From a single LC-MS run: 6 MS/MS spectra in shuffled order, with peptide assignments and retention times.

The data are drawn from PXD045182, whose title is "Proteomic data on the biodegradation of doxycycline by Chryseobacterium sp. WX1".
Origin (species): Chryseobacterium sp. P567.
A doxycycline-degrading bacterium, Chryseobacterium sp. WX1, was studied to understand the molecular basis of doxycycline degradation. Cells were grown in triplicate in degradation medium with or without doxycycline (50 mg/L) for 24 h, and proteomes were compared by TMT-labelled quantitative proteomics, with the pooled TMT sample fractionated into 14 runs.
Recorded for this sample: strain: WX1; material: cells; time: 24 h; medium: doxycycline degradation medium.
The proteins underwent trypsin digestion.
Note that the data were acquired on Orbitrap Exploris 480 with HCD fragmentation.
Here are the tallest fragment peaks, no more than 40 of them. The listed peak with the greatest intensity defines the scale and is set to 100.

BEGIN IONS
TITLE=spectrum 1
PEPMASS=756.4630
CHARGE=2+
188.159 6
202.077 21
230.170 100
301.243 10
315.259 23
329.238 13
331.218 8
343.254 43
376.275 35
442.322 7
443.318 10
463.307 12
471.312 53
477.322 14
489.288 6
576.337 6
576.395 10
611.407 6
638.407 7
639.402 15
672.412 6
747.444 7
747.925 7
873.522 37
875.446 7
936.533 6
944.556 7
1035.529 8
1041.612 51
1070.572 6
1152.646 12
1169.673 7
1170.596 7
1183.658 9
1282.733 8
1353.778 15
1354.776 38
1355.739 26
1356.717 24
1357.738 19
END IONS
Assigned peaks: 376.275 y1, 463.307 y2, 576.395 y3, 873.522 y6, 944.556 y7, 1041.612 y8, 1169.673 y9, 343.254 b1, 471.312 b2, 639.402 b4, 936.533 b7, 1152.646 y9-NH3, 576.337 y9-H2O^2, 315.259 a1, 443.318 a2, 611.407 a4, 230.170 tag ion
First choice: [TMT6plex]-IQPAPAELSK[TMT6plex]
Conf.: confident
RT: 28.1 min

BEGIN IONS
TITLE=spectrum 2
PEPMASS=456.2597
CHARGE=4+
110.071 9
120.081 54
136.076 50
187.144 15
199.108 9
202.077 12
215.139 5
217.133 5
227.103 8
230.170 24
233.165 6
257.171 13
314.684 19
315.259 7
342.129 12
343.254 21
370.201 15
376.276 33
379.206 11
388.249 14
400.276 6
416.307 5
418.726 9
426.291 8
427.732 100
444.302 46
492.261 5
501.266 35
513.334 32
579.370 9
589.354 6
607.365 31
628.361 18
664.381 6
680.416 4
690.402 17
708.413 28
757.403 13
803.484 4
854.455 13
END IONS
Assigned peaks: 376.276 y1, 513.334 y2, 257.171 y2^2, 628.361 y3, 314.684 y3^2, 757.403 y4, 379.206 y4^2, 854.455 y5, 427.732 y5^2, 501.266 y6^2, 343.254 b1, 444.302 b2, 607.365 b3, 708.413 b4, 370.201 y4-H2O^2, 418.726 y5-H2O^2, 492.261 y6-H2O^2, 426.291 b2-H2O, 589.354 b3-H2O, 690.402 b4-H2O, 803.484 b5-H2O, 315.259 a1, 416.307 a2, 579.370 a3, 680.416 a4, 187.144 int TI-CO, 199.108 int PE-CO, 215.139 int TI, 227.103 int PE, 342.129 int PED, 110.071 imm. H, 120.081 imm. F, 136.076 imm. Y, 230.170 tag ion
First choice: [TMT6plex]-LTYTIFPEDHK[TMT6plex]
Conf.: confident
RT: 34.4 min

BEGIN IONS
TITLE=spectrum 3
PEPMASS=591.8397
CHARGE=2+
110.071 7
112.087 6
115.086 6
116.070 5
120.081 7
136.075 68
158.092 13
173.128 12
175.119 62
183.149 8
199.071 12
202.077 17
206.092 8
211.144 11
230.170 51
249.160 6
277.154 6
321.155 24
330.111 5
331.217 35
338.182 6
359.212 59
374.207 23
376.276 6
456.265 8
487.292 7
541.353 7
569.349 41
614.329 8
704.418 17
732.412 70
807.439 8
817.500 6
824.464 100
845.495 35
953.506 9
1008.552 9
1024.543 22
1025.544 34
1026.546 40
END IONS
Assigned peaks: 175.119 y1, 338.182 y2, 614.329 y4, 824.464 y6, 359.212 b1, 456.265 b2, 569.349 b3, 732.412 b4, 845.495 b5, 1008.552 b6, 158.092 y1-NH3, 321.155 y2-NH3, 807.439 y6-NH3, 331.217 a1, 541.353 a3, 704.418 a4, 817.500 a5, 183.149 int PL-CO, 211.144 int PL, 249.160 int LY-CO, 277.154 int LY, 374.207 int PLY, 487.292 int PLYL, 112.087 imm. R-NH3, 136.075 imm. Y, 230.170 tag ion
First choice: [TMT6plex]-EPLYLYR
Conf.: confident
RT: 29.8 min

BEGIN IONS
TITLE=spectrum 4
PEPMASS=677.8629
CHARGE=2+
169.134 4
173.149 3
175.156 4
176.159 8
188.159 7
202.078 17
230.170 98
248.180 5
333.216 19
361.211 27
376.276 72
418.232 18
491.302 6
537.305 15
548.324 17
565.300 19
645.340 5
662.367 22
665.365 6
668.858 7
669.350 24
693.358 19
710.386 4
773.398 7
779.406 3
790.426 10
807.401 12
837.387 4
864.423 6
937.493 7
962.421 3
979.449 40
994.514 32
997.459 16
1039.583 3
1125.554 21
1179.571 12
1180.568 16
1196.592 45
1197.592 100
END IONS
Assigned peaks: 376.276 y1, 491.302 y2, 548.324 y3, 662.367 y4, 790.426 y5, 937.493 y6, 994.514 y7, 361.211 b1, 418.232 b2, 565.300 b3, 693.358 b4, 807.401 b5, 864.423 b6, 979.449 b7, 645.340 y4-NH3, 773.398 y5-NH3, 962.421 b7-NH3, 333.216 a1, 537.305 a3, 665.365 a4, 779.406 a5, 668.858 precursor-H2O^2, 669.350 precursor-NH3^2, 230.170 tag ion
First choice: [TMT6plex]-MGFQNGDK[TMT6plex]
Conf.: confident
RT: 22.5 min

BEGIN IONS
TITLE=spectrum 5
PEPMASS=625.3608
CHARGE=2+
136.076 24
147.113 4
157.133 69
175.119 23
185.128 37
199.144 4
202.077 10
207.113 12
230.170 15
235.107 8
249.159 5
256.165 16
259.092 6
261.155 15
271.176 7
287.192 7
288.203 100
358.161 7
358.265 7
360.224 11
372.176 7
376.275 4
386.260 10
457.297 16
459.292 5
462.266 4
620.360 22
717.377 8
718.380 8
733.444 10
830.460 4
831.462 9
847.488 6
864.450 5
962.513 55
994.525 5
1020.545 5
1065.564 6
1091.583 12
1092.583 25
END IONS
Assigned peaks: 175.119 y1, 288.203 y2, 864.450 y7, 287.192 b1, 386.260 b2, 457.297 b3, 620.360 b4, 733.444 b5, 847.488 b6, 962.513 b7, 271.176 y2-NH3, 830.460 b6-NH3, 358.265 a2, 207.113 int AY-CO, 235.107 int AY, 136.076 imm. Y, 230.170 tag ion
First choice: [TMT6plex]-GVAYLNDIR
Conf.: confident
RT: 29.8 min

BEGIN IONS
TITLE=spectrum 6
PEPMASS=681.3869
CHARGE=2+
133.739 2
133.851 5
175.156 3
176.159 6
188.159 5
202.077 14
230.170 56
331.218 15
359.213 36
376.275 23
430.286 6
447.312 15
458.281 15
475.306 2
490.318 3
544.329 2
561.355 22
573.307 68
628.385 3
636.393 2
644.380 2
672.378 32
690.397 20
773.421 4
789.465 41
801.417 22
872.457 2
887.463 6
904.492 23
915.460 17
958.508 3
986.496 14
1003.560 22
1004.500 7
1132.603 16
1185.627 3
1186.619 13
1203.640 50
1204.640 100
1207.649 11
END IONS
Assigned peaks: 376.275 y1, 447.312 y2, 561.355 y3, 690.397 y4, 789.465 y5, 904.492 y6, 1003.560 y7, 359.213 b1, 458.281 b2, 573.307 b3, 672.378 b4, 801.417 b5, 915.460 b6, 986.496 b7, 544.329 y3-NH3, 887.463 y6-NH3, 331.218 a1, 430.286 a2, 644.380 a4, 773.421 a5, 958.508 a7, 230.170 tag ion
First choice: [TMT6plex]-EVDVENAK[TMT6plex]
Conf.: confident
RT: 20.4 min